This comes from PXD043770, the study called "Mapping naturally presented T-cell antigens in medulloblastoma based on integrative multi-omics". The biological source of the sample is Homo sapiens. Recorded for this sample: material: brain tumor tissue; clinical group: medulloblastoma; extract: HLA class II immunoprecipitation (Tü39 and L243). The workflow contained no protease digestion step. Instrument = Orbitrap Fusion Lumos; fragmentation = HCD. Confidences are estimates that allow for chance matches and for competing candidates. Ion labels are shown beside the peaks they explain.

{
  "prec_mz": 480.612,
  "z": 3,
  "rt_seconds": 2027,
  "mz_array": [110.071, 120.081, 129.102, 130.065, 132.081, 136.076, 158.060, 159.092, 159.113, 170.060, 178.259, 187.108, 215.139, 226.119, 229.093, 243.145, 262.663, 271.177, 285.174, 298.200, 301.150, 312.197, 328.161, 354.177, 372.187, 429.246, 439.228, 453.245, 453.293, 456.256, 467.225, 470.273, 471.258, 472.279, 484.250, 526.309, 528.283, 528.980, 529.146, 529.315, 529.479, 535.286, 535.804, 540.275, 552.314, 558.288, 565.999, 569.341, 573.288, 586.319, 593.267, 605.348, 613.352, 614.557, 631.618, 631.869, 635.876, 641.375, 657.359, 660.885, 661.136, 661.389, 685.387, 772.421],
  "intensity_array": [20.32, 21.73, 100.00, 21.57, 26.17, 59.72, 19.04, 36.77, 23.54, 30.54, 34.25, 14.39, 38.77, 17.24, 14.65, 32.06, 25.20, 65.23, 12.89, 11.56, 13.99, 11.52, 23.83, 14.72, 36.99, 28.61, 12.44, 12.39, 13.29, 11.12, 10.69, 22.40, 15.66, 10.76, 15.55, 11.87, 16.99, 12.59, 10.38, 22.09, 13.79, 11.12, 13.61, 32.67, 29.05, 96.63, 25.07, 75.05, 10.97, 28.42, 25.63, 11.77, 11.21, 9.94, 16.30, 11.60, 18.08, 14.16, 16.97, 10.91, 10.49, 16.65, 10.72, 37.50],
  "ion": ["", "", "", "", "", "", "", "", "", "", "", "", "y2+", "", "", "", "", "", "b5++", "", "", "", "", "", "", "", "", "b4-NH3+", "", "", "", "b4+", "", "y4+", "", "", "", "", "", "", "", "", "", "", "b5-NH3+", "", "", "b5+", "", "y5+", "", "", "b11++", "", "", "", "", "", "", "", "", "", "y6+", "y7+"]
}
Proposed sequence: LKNNVVSVNKEPV
Match probability: 0.99
PTMs: none
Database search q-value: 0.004
Taxon: Homo sapiens